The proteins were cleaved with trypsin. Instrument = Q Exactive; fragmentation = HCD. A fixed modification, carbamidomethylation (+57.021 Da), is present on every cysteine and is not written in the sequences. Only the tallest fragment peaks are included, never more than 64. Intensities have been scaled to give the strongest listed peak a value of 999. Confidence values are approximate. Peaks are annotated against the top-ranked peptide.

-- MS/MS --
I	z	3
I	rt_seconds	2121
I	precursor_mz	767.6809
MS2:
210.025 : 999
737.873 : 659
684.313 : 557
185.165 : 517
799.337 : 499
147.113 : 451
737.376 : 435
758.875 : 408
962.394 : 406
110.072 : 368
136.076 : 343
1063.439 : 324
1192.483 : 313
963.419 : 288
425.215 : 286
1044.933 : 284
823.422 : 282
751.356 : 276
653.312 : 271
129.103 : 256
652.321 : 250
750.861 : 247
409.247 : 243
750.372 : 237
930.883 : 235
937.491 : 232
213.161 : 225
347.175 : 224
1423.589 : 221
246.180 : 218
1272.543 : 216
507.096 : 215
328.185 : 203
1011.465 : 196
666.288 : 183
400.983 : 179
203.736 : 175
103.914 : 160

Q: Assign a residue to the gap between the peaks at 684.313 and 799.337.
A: The gap equals 115.024 and corresponds to aspartate (D), which has a residue mass of 115.027.

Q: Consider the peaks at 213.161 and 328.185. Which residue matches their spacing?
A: The gap equals 115.024 and corresponds to aspartate (D), which has a residue mass of 115.027.

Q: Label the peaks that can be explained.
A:
110.072  imm. H
136.076  imm. Y
185.165  a2
213.161  b2
328.185  b3
425.215  y3
684.313  y5
799.337  y6
930.883  y14^2
962.394  y7
1044.933  y16^2
1063.439  y8
1192.483  y9

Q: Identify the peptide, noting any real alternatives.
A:
* IVDLHCNKEETYDCVYSR (0.99)

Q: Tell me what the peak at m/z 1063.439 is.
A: Peak at m/z 1063.439, assigned y8: the last 8 residues (TYDCVYSR), charge 1+.

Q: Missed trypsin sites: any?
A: No cut occurred after K8, so the count is 1.

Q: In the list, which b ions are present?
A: b2 and b3.